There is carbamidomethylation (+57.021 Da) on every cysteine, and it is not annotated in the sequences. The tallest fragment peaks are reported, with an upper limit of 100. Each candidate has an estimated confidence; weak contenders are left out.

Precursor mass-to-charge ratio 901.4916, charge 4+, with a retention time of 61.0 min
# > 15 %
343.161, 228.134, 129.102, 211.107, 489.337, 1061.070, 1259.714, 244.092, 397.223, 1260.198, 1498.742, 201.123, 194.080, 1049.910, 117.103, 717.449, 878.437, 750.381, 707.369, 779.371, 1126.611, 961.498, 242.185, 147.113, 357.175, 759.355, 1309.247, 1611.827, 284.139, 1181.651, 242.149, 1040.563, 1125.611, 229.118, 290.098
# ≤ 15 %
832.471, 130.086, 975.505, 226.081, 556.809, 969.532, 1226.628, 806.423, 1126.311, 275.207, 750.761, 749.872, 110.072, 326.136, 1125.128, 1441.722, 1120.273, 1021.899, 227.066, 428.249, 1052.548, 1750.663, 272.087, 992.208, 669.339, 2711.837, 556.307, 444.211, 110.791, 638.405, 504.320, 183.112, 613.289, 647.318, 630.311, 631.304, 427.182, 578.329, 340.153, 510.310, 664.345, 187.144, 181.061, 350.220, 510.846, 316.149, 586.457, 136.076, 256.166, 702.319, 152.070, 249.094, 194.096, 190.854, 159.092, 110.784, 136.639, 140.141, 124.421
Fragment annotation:
b3+	343.161
b2+	228.134
y1-H2O+	129.102
b2-NH3+	211.107
y4+	489.337
y19++	1061.070
y23++	1259.714
int(QD)	244.092
int(PWL)	397.223
y14+	1498.742
int(LS)	201.123
y29+++	1049.910
y6+	717.449
int(IK)	242.185
y1+	147.113
int(QDL)	357.175
y24++	1309.247
y15+	1611.827
int(PW)	284.139
y21++	1181.651
int(LQ)	242.149
y9+	1040.563
int(DL)	229.118
int(SSD)	290.098
y7+	832.471
y1-NH3+	130.086
y10++ M+1	556.809
y8+	969.532
y11+	1226.628
y15++	806.423
y2+	275.207
y14++	749.872
imm(H)	110.072
b3-NH3+	326.136
b21++	1125.128
y13+	1441.722
y19-NH3++	1052.548
int(SSD-H2O)	272.087
y12-NH3++	669.339
y10++	556.307
int(LS-H2O)	183.112
b6-NH3+	613.289
b6+	630.311
y6-H2O++	350.220
int(DLS)	316.149
int(VGV)	256.166
imm(W)	159.092
ID: VQDLSSDLQVGVIKPWLLLGSQDAAHDLDTLKK
Match probability: 99%
Runners-up: none in contention
Modifications: none
Calculated monoisotopic mass: 3601.9356 Da
Error: +0.5 ppm
Matched intensity: 65%
From protein: Dual specificity protein phosphatase 19 (DUSP19, Q8WTR2)
Observed mass: 3601.937 Da

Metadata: The sample under study is from Homo sapiens. MS2 fragmentation method: HCD.